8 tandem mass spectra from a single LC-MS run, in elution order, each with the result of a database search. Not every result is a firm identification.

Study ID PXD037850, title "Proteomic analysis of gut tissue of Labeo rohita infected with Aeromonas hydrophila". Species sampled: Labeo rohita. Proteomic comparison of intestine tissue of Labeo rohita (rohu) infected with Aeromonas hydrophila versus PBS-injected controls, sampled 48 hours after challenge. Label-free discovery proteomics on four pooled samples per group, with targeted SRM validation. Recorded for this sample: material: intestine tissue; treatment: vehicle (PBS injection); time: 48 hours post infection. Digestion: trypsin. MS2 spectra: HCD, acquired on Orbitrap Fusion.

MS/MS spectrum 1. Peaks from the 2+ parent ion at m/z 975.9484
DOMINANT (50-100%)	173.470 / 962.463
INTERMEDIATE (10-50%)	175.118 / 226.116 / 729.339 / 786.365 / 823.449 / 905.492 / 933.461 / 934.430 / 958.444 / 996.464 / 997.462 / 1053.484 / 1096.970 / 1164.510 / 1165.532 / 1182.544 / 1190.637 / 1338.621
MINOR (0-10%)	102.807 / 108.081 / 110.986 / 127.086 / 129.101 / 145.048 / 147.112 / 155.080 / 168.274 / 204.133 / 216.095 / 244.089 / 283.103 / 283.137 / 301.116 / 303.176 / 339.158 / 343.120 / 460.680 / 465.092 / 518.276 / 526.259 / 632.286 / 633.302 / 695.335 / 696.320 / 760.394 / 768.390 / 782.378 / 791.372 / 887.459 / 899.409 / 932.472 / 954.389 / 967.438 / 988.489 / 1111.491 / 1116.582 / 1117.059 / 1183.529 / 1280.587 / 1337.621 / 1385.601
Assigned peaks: 147.11 = y_1+, 632.29 = y_7+, 729.34 = y_8+, 786.37 = y_9+, 899.41 = y_10+, 996.46 = y_11+, 1053.48 = y_12+, 244.09 = b_3+, 129.10 = y_1-H2O+, 216.10 = a_3+, 967.44 = parent-NH3++, 997.46 = y_11+ isotope
ID: DGARGAP(ox)GP(ox)SGPP(ox)GPAGANGDK - unlikely
Measured neutral mass: 1949.882 Da

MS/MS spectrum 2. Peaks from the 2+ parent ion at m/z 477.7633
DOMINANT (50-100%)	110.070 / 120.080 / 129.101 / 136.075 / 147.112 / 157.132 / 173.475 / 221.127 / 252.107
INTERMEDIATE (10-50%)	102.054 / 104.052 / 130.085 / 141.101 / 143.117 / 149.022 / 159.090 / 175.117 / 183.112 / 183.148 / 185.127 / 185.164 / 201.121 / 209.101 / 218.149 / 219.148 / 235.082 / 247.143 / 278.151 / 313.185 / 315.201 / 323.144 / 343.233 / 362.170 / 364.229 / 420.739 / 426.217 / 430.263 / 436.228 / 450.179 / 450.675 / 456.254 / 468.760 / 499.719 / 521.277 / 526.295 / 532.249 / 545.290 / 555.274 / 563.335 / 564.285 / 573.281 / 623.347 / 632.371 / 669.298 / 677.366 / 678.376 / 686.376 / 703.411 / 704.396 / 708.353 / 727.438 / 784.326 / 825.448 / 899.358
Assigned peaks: 147.11 = y_1+, 278.15 = y_2+, 632.37 = y_5+, 703.41 = y_6+, 420.74 = y_7++, 252.11 = b_2+, 323.14 = b_3+, 436.23 = b_4+, 564.29 = b_5+, 677.37 = b_6+, 129.10 = y_1-H2O+, 130.09 = y_1-NH3+, 313.19 = int. AIQ, 104.05 = imm(M), 110.07 = imm(H)
ID: (carb)-AHAIQIMK - likely
Measured neutral mass: 953.512 Da

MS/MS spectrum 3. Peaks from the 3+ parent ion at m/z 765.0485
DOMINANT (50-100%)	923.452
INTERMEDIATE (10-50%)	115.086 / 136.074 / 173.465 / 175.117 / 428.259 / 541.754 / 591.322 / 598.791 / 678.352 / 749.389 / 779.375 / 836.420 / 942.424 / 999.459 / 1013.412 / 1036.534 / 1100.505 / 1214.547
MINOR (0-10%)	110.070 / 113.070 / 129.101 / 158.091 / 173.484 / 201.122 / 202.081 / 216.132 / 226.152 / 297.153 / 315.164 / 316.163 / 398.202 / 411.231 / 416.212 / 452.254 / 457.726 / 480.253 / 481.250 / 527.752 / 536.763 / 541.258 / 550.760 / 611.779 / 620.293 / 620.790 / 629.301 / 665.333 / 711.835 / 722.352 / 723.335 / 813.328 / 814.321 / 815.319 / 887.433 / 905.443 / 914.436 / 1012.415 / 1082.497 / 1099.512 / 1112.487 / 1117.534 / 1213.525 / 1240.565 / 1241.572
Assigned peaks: 175.12 = y_1+, 428.26 = y_4+, 591.32 = y_5+, 678.35 = y_6+, 749.39 = y_7+, 836.42 = y_8+, 923.45 = y_9+, 1036.53 = y_10+, 480.25 = b_5+, 665.33 = b_8+, 722.35 = b_9+, 779.38 = b_10+, 999.46 = b_12+, 1100.51 = b_13+, 550.76 = b_13++, 158.09 = y_1-NH3+, 411.23 = y_4-NH3+, 905.44 = y_9-H2O+, 1082.50 = b_13-H2O+, 541.75 = b_13-H2O++, 620.29 = b_14-NH3++, 115.09 = a_2+, 201.12 = int. SI, 110.07 = imm(H), 136.07 = imm(Y), 620.79 = b_14-NH3++ isotope
ID: AASIHGGAGGYGTRISSASYPGVR with an M+1 precursor - probable
Calculated mass: 2291.1407 Da
Protein: Type I cytoskeletal 18 (ROHU_030168, A0A498L7I0)
Position in protein: 37-60
Measured neutral mass: 2292.124 Da (M+1 peak)

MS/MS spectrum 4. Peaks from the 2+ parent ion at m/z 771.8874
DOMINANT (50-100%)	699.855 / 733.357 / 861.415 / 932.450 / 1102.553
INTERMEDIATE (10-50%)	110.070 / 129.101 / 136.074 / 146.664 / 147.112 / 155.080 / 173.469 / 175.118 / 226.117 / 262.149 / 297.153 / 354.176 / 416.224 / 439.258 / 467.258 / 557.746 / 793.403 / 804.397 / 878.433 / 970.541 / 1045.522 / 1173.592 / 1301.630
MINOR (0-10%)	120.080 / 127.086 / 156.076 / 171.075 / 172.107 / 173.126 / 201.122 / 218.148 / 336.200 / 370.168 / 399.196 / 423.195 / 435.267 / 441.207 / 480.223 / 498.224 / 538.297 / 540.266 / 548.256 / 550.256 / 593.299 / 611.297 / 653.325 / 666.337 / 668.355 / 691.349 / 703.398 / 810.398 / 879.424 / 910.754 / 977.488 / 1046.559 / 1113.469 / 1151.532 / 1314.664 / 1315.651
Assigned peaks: 175.12 = y_1+, 416.22 = y_4+, 733.36 = y_7+, 804.40 = y_8+, 861.42 = y_9+, 932.45 = y_10+, 1045.52 = y_11+, 1102.55 = y_12+, 1173.59 = y_13+, 1301.63 = y_15+, 699.86 = y_16++, 370.17 = b_5+, 441.21 = b_6+, 498.22 = b_7+, 810.40 = b_11+, 399.20 = y_4-NH3+, 691.35 = y_16-NH3++, 423.20 = b_6-H2O+, 480.22 = b_7-H2O+, 593.30 = b_8-H2O+, 127.09 = int. PG-CO, 155.08 = int. PG, 171.08 = int. P(ox)G, 226.12 = int. PGA, 297.15 = int. PGAA, 354.18 = int. PGAAG, 467.26 = int. PGAAGI, 120.08 = imm(F)
ID: GSPGAAGIAGAP(ox)GFP(ox)GAR - likely
Measured neutral mass: 1541.760 Da

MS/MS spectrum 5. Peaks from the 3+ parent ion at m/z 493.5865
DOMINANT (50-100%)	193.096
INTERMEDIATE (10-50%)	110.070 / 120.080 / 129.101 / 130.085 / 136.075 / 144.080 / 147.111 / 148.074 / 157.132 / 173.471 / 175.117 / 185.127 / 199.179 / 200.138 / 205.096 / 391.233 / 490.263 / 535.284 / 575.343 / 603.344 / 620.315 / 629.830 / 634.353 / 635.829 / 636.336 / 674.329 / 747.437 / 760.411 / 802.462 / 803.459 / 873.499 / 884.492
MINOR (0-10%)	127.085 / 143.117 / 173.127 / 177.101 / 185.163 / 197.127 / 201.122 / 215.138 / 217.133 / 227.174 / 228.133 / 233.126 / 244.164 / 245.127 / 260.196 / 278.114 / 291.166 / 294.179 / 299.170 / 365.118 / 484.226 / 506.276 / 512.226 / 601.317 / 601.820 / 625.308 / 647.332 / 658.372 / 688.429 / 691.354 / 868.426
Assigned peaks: 147.11 = y_1+, 294.18 = y_2+, 391.23 = y_3+, 535.28 = y_5+, 634.35 = y_6+, 747.44 = y_7+, 884.49 = y_8+, 601.32 = y_11++, 629.83 = y_12++, 278.11 = b_2+, 129.10 = y_1-H2O+, 130.09 = y_1-NH3+, 193.10 = a_1+, 110.07 = imm(H), 120.08 = imm(F), 136.08 = imm(Y), 601.82 = y_11++ isotope
ID: (cam)-YGGPYHIVGSPFK - likely
Measured neutral mass: 1477.738 Da

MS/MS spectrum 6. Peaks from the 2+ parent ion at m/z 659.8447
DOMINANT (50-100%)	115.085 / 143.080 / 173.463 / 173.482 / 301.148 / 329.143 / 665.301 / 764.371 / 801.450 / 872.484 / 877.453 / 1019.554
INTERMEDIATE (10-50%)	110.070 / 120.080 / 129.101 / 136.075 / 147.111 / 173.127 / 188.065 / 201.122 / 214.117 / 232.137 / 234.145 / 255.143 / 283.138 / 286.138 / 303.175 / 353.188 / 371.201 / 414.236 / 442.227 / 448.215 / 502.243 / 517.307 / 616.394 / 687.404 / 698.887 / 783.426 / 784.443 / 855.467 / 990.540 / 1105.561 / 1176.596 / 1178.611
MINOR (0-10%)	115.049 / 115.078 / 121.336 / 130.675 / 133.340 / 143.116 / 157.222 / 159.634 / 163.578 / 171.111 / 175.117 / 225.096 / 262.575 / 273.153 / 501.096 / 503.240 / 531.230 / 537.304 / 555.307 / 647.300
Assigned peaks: 147.11 = y_1+, 234.15 = y_2+, 371.20 = y_3+, 502.24 = y_4+, 665.30 = y_5+, 764.37 = y_6+, 877.45 = y_7+, 990.54 = y_8+, 1105.56 = y_9+, 1176.60 = y_10+, 143.08 = b_1+, 214.12 = b_2+, 329.14 = b_3+, 442.23 = b_4+, 555.31 = b_5+, 129.10 = y_1-H2O+, 353.19 = y_3-H2O+, 537.30 = b_5-H2O+, 115.09 = a_1+, 301.15 = a_3+, 225.10 = int. HS, 531.23 = int. VYMH, 110.07 = imm(H), 136.08 = imm(Y)
ID: (carb)-VADLLVYMHSK - probable
Calculated mass: 1317.6751 Da
Mass error: -0.2 ppm
Protein: Glyceraldehyde-3-phosphate dehydrogenase (H4Q32_017240, A0ABQ8LX11)
Position in protein: 444-454
Measured neutral mass: 1317.675 Da

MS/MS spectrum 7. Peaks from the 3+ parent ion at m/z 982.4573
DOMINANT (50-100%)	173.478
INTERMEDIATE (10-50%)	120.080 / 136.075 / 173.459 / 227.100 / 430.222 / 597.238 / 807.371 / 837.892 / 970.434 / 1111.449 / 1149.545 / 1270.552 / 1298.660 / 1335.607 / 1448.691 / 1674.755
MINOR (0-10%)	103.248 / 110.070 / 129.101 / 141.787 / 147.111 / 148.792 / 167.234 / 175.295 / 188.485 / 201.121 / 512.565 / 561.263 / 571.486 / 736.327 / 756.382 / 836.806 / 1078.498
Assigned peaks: 147.11 = y_1+, 430.22 = y_4+, 561.26 = y_5+, 1149.55 = y_10+, 1335.61 = y_12+, 1448.69 = y_13+, 837.89 = y_15++, 597.24 = b_5+, 807.37 = b_7+, 970.43 = b_8+, 129.10 = y_1-H2O+, 110.07 = imm(H), 120.08 = imm(F), 136.08 = imm(Y)
ID: HIDC(cam)APIYGNEPEIGEAFQELMGPEK with an M+1 precursor - probable
Calculated mass: 2943.3419 Da
Measured neutral mass: 2944.350 Da (M+1 peak)

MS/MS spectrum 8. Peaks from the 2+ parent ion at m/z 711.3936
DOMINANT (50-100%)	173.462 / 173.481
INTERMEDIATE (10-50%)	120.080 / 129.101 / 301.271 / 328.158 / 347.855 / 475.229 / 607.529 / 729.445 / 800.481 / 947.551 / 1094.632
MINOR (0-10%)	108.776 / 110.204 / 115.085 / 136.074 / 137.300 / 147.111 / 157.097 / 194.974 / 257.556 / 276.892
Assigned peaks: 147.11 = y_1+, 729.45 = y_7+, 800.48 = y_8+, 947.55 = y_9+, 1094.63 = y_10+, 157.10 = b_1+, 328.16 = b_3+, 475.23 = b_4+, 129.10 = a_1+, 120.08 = imm(F)
ID: (carb)-LGNFFAPSVVSLK - probable
Calculated mass: 1420.7715 Da
Mass error: +0.8 ppm
Measured neutral mass: 1420.773 Da